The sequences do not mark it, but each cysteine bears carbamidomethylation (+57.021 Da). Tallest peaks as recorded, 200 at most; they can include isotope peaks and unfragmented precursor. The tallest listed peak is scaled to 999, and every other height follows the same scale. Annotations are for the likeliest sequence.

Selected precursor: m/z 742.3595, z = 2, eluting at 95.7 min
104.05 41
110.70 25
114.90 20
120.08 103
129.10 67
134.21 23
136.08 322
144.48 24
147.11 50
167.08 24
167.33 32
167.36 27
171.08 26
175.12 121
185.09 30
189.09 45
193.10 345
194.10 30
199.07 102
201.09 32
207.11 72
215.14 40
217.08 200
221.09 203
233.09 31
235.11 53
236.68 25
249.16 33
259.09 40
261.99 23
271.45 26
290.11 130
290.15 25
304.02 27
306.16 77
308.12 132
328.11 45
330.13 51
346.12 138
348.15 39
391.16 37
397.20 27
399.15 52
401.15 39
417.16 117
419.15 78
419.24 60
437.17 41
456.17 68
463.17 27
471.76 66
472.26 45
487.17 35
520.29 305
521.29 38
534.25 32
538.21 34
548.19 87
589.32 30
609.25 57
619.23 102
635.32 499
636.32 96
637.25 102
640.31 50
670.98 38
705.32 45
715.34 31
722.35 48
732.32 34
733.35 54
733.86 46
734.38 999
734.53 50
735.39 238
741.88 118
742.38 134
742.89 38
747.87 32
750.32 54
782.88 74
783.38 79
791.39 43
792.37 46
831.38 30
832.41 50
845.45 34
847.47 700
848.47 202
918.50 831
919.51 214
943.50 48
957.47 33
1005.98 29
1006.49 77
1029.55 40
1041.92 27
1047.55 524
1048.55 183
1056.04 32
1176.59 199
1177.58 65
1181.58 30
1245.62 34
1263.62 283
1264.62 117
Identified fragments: [(175.12, "y1"), (306.16, "y2"), (419.24, "y3"), (520.29, "y4"), (635.32, "y5"), (734.38, "y6"), (847.47, "y7"), (918.50, "y8"), (1047.55, "y9"), (1176.59, "y10"), (1263.62, "y11"), (221.09, "b2"), (308.12, "b3"), (437.17, "b4"), (637.25, "b6"), (750.32, "b7"), (1029.55, "y9-H2O"), (290.11, "b3-H2O"), (419.15, "b4-H2O"), (548.19, "b5-H2O"), (619.23, "b6-H2O"), (732.32, "b7-H2O"), (193.10, "a2"), (609.25, "a6"), (733.35, "precursor-H2O^2+"), (189.09, "internal-SE-CO"), (199.07, "internal-SE-H2O"), (201.09, "internal-EA"), (215.14, "internal-TI"), (217.08, "internal-SE"), (259.09, "internal-EE"), (328.11, "internal-SEE-H2O"), (346.12, "internal-SEE"), (417.16, "internal-SEEA"), (104.05, "imm. M"), (136.08, "imm. Y"), (194.10, "a2 13C"), (521.29, "y4 13C"), (636.32, "y5 13C"), (735.39, "y6 13C"), (848.47, "y7 13C"), (919.51, "y8 13C"), (1048.55, "y9 13C"), (1264.62, "y11 13C")]
Sequences that fit: {"GYSEEAIVDTIMR": "high"}
Elemental formula: C63H102N16O23S
Calculated monoisotopic mass: 1482.7024 Da
Precursor neutral mass: 1482.704 Da
Order not fixed by the main ion series: G1-Y2

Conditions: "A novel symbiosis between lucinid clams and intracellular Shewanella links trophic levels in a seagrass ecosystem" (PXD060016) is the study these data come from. Conditions of this sample: organism: Loripes orbiculatus with symbionts (Candidatus Thiodiazotropha taylori, Shewanella sp.); material: gill tissue; setting: intertidal seagrass sediment. Proteolysis was carried out with trypsin. Instrument = Q Exactive HF; fragmentation = HCD.